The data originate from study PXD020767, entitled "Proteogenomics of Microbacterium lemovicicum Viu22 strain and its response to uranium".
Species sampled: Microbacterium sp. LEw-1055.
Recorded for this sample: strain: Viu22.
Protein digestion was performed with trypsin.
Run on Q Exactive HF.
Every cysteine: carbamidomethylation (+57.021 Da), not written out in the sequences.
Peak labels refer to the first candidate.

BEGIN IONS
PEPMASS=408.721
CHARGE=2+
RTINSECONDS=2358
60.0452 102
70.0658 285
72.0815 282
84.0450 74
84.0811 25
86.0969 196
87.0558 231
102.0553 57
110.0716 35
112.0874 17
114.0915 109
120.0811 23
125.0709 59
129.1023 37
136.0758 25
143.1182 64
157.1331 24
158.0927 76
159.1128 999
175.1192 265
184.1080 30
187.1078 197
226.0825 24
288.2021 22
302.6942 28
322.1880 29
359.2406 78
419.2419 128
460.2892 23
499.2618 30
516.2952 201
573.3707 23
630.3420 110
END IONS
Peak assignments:
m/z 175.1192: y1 +R
m/z 322.1880: y2 +F
m/z 419.2419: y3 +P
m/z 516.2952: y4 +P
m/z 630.3420: y5 +N
m/z 187.1078: b2 +SV
m/z 158.0927: y1-NH3
m/z 60.0452: a1
m/z 159.1128: a2
m/z 70.0658: immonium P
m/z 72.0815: immonium V
m/z 87.0558: immonium N
m/z 112.0874: immonium R-NH3
m/z 120.0811: immonium F
Putative peptide: SVNPPFR (very strong)
Matched intensity: 75%